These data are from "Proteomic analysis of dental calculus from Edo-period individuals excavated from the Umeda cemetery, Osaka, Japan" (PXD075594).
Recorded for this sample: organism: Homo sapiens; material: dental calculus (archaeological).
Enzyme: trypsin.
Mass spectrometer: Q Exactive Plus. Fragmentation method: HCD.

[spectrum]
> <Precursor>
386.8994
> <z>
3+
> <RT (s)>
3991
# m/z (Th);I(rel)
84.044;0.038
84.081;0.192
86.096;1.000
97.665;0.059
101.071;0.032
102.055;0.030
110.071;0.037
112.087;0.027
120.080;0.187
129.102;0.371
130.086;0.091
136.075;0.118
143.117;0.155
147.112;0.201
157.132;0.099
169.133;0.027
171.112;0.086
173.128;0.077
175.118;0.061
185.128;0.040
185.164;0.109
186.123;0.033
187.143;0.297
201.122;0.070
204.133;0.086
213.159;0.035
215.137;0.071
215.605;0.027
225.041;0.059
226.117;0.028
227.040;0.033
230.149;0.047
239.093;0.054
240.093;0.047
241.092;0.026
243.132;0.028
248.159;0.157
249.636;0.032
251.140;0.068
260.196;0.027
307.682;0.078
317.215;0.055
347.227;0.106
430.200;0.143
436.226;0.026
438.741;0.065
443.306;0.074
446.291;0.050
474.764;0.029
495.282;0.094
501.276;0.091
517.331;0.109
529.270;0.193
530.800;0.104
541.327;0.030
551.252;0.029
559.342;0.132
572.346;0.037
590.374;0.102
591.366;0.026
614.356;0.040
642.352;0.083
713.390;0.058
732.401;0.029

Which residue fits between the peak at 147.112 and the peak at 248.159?
Subtraction gives 101.047, which matches the residue mass of threonine (T) (101.048).

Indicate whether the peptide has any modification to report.
No modification to report.

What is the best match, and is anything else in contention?
SARDVLAVVTK (prob. 99%)

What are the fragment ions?
147.112 [y1 +K] | 248.159 [y2 +T] | 347.227 [y3 +V] | 446.291 [y4 +V] | 517.331 [y5 +A] | 430.200 [b4] | 215.605 [b4(2+)] | 529.270 [b5 +V] | 642.352 [b6 +L] | 713.390 [b7 +A] | 129.102 [y1-H2O] | 130.086 [y1-NH3] | 230.149 [y2-H2O] | 215.137 [y4-NH3(2+)] | 501.276 [a5] | 614.356 [a6] | 84.081 [imm K-NH3] | 86.096 [imm L/I] | 112.087 [imm R-NH3]

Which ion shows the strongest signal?
The identity of the m/z 86.096 peak is imm L/I: the immonium ion of leucine or isoleucine.

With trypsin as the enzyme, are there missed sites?
The number of missed sites is 1: after R3.

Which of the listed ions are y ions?
y1, y2, y3, y4 and y5.